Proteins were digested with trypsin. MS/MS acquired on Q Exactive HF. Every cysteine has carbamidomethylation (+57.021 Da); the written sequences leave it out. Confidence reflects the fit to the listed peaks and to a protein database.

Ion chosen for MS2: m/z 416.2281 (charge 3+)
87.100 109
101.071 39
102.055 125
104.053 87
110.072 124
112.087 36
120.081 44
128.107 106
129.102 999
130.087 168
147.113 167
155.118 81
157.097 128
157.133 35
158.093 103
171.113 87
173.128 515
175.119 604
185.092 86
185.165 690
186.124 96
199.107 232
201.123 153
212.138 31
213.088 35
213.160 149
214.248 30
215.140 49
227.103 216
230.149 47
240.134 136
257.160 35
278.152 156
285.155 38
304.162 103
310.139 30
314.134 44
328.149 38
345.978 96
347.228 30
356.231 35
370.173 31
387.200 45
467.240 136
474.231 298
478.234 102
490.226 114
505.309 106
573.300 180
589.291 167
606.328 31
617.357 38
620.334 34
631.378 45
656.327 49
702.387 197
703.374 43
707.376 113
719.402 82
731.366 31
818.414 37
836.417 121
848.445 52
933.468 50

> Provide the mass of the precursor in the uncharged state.
M = (m/z − 1.00728) × 3 = 1245.662 Da.

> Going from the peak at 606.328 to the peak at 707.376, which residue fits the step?
Spacing 101.048 -> threonine (T), residue mass 101.048.

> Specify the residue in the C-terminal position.
Lysine, K.

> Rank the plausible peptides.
{"IVTPETKAEMK": "99%"}

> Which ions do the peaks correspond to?
E immonium 102.055
M immonium 104.053
y1-H2O 129.102
y1-NH3 130.087
y1 147.113
a2 185.165
b2 213.160
y2 278.152
internal-TPE-H2O 310.139
internal-TPE 328.149
y8 2+ 467.240
y4 478.234
y5 606.328
internal-PETKAE 656.327
y6 707.376
y7-H2O 818.414
y7 836.417
y8 933.468

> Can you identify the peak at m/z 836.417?
The ion observed at m/z 836.417 is y7. It represents the last 7 residues (ETKAEMK), charge 1+.